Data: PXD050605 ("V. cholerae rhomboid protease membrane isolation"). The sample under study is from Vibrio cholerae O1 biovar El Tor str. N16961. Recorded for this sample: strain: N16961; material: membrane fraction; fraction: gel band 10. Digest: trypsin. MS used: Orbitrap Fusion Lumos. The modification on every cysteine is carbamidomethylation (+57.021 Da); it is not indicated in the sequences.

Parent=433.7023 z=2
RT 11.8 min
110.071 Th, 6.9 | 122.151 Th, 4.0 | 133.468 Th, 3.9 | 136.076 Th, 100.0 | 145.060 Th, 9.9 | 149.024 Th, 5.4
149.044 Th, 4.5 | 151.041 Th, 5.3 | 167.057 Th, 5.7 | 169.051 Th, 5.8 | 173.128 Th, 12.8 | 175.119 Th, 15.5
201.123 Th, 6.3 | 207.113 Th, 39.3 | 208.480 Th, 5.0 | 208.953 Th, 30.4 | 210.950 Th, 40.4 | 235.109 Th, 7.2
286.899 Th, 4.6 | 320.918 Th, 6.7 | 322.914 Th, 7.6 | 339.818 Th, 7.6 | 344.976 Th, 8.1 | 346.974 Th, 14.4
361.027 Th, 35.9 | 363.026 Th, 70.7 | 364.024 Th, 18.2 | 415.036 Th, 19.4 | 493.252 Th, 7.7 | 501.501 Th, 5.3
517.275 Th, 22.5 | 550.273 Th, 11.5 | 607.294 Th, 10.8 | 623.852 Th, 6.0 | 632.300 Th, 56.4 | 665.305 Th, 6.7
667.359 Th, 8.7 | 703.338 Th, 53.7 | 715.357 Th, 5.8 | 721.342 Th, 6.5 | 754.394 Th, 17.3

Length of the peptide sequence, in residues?
The peptide has 7 residues.

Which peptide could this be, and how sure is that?
YADENVR (almost certain)

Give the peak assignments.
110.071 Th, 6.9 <?> | 122.151 Th, 4.0 <?> | 133.468 Th, 3.9 <?> | 136.076 Th, 100.0 <Imm-Y> | 145.060 Th, 9.9 <?> | 149.024 Th, 5.4 <?>
149.044 Th, 4.5 <?> | 151.041 Th, 5.3 <?> | 167.057 Th, 5.7 <?> | 169.051 Th, 5.8 <?> | 173.128 Th, 12.8 <?> | 175.119 Th, 15.5 <y1>
201.123 Th, 6.3 <?> | 207.113 Th, 39.3 <a2> | 208.480 Th, 5.0 <?> | 208.953 Th, 30.4 <?> | 210.950 Th, 40.4 <?> | 235.109 Th, 7.2 <b2>
286.899 Th, 4.6 <?> | 320.918 Th, 6.7 <?> | 322.914 Th, 7.6 <?> | 339.818 Th, 7.6 <?> | 344.976 Th, 8.1 <?> | 346.974 Th, 14.4 <?>
361.027 Th, 35.9 <?> | 363.026 Th, 70.7 <?> | 364.024 Th, 18.2 <?> | 415.036 Th, 19.4 <?> | 493.252 Th, 7.7 <?> | 501.501 Th, 5.3 <?>
517.275 Th, 22.5 <y4> | 550.273 Th, 11.5 <?> | 607.294 Th, 10.8 <?> | 623.852 Th, 6.0 <?> | 632.300 Th, 56.4 <y5> | 665.305 Th, 6.7 <?>
667.359 Th, 8.7 <?> | 703.338 Th, 53.7 <y6> | 715.357 Th, 5.8 <?> | 721.342 Th, 6.5 <?> | 754.394 Th, 17.3 <?>